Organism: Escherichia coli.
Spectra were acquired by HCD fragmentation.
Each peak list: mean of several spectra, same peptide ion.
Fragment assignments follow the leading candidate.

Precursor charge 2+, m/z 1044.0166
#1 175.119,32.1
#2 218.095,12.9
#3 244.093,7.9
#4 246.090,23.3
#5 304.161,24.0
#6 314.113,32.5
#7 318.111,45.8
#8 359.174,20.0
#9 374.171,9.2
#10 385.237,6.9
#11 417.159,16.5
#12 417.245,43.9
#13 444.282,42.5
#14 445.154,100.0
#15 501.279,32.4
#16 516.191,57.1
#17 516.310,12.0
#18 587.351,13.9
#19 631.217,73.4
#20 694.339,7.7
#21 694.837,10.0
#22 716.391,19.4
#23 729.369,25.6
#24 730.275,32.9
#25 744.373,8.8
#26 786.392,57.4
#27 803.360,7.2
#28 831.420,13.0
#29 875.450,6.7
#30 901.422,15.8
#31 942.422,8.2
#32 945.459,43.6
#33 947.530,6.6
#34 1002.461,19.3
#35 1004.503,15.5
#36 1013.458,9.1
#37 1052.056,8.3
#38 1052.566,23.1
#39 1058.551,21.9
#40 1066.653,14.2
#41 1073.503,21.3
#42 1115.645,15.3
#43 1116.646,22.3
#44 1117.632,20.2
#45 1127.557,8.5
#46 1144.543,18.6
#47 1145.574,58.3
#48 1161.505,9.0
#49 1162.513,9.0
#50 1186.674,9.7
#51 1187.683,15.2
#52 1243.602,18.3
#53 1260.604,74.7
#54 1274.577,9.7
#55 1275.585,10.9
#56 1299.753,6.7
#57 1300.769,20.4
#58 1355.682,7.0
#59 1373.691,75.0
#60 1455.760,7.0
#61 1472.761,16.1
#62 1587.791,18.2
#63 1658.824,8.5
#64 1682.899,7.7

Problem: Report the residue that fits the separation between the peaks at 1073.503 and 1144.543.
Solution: The gap equals 71.040 and corresponds to alanine (A), which has a residue mass of 71.037.

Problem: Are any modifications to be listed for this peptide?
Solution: Yes; oxidation on M2.

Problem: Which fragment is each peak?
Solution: 786.39 [y7], 501.28 [y4], 175.12 [y1], 729.37 [y6], 1073.50 [y10], 1002.46 [y9], 1144.54 [y11], 1243.60 [y12], 901.42 [y8]

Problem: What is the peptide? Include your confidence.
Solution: QM[Oxidation]DGAILVVAATDGPMPQTR, probability 98%

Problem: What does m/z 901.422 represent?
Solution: Ion y8 is the peak at m/z 901.422: the last 8 residues (DGPMPQTR), charge 1+.

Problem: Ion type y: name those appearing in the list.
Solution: y1, y4, y6, y7, y8, y9, y10, y11 and y12.

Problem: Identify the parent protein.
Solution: Elongation factor Tu 2 (tufB, P0CE48), residues 98 to 117; number of other genes with the same peptide: 1.